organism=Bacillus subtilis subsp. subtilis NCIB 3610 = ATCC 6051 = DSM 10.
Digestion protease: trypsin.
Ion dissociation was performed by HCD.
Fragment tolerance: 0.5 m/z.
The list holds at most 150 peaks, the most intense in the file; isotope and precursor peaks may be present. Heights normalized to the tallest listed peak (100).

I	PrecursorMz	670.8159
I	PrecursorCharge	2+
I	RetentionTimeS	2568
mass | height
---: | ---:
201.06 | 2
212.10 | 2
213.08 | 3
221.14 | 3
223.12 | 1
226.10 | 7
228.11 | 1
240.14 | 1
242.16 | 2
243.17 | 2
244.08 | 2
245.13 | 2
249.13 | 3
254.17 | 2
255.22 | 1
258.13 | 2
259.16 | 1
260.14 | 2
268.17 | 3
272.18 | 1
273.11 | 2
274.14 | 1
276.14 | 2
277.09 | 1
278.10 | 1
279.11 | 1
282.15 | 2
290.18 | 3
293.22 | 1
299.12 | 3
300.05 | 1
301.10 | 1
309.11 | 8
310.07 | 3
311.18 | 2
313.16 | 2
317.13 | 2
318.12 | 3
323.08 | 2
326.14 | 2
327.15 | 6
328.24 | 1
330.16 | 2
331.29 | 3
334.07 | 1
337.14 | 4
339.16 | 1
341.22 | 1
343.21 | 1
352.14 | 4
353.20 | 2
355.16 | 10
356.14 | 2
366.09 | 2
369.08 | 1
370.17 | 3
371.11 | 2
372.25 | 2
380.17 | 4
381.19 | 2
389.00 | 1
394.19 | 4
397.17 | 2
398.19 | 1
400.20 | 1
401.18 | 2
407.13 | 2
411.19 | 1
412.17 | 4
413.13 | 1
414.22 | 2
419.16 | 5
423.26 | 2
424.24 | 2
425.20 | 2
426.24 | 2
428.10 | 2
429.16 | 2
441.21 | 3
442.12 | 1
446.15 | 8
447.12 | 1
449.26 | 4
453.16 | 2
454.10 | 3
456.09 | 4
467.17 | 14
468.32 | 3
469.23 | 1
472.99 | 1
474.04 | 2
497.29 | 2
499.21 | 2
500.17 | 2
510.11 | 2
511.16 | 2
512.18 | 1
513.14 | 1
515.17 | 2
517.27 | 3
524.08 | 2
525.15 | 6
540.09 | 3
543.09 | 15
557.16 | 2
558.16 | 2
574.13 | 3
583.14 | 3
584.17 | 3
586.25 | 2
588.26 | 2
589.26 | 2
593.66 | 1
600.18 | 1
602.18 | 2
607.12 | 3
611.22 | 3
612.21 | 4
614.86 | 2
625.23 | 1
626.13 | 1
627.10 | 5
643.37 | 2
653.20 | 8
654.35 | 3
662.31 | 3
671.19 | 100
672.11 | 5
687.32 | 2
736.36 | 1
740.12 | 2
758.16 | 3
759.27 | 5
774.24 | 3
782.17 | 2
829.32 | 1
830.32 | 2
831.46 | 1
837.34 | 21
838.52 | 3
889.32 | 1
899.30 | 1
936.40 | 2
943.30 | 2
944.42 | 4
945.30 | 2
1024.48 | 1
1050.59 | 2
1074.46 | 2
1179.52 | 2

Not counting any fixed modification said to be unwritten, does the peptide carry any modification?
Yes, this peptide has cyclisation to pyroglutamate on the N-terminus.

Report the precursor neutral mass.
Result 1339.617 Da; calc: (m/z − 1.00728) × 2.

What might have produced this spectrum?
(-17.03)-QGASANAFTSFTR
Est. probability: 0.99

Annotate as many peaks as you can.
276.14 [y2], 423.26 [y3], 510.11 [y4], 611.22 [y5], 829.32 [y7], 943.30 [y8], 240.14 [b3], 327.15 [b4], 583.14 [b7], 223.12 [b3-NH3], 309.11 [b4-H2O], 380.17 [b5-H2O], 212.10 [a3], 299.12 [a4], 370.17 [a5]